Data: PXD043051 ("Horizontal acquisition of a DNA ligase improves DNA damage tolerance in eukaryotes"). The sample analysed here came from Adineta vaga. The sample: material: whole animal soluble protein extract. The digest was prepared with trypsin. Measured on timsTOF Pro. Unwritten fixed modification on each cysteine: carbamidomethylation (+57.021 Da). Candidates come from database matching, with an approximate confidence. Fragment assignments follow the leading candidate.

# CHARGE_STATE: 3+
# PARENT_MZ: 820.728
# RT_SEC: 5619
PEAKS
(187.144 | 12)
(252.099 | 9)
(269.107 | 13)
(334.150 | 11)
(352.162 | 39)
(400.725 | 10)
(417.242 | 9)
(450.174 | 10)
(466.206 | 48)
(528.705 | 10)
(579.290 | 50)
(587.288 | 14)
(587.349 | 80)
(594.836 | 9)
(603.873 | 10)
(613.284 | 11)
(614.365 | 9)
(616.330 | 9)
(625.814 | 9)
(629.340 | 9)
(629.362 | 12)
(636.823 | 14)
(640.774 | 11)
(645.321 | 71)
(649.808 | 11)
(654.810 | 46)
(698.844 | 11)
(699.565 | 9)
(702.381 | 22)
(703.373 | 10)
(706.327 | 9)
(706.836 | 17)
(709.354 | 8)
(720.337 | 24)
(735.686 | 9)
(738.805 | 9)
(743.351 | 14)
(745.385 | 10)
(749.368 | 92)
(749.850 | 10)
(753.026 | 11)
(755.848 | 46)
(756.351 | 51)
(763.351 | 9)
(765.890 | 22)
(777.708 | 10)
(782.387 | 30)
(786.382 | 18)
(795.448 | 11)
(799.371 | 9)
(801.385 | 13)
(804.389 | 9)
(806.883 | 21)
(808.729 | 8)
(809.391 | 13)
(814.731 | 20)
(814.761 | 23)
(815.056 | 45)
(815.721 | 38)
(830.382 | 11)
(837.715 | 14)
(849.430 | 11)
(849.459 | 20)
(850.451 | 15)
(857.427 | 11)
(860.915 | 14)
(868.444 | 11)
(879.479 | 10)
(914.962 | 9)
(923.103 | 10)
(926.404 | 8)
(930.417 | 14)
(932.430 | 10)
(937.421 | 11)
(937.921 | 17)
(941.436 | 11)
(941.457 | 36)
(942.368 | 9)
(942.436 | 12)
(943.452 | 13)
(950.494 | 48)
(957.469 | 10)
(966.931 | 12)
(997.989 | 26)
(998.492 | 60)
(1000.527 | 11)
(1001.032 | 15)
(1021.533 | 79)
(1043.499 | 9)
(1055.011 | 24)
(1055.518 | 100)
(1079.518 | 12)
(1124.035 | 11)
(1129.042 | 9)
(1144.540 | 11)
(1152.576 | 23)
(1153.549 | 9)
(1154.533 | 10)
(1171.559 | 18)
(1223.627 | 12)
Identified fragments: 269.11 [HM internal], 334.15 [b3-H2O], 352.16 [b3], 417.24 [y3], 466.21 [b4], 579.29 [b5], 587.35 [y5], 645.32 [y11++], 654.81 [b11++], 702.38 [y6], 709.35 [y12++], 720.34 [b12++], 749.37 [y19+++], 755.85 [b13++], 756.35 [b13++ iso1], 765.89 [y13++], 782.39 [y20+++], 799.37 [b7], 814.73 [precursor-H2O+++], 815.06 [precursor-NH3+++], 849.46 [y7], 930.42 [b8], 937.42 [b16++], 937.92 [b16++ iso1], 941.46 [y16++], 950.49 [y8], 997.99 [y17++], 998.49 [y17++ iso1], 1021.53 [y9], 1043.50 [b9], 1055.01 [y18++], 1152.58 [y10], 1153.55 [b10-H2O], 1154.53 [b10-NH3], 1171.56 [b10]
Top hit: DVHNLYGMLQHMATFDGLLER (0.99)
Modifications: none; Molecular formula: C108H166N30O32S2; Calculated mass: 2459.1726 Da; Cleavages seen: 16 of 20; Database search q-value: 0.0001; Residues the ladder does not order: Y6-G7, G17-L18, L19-R21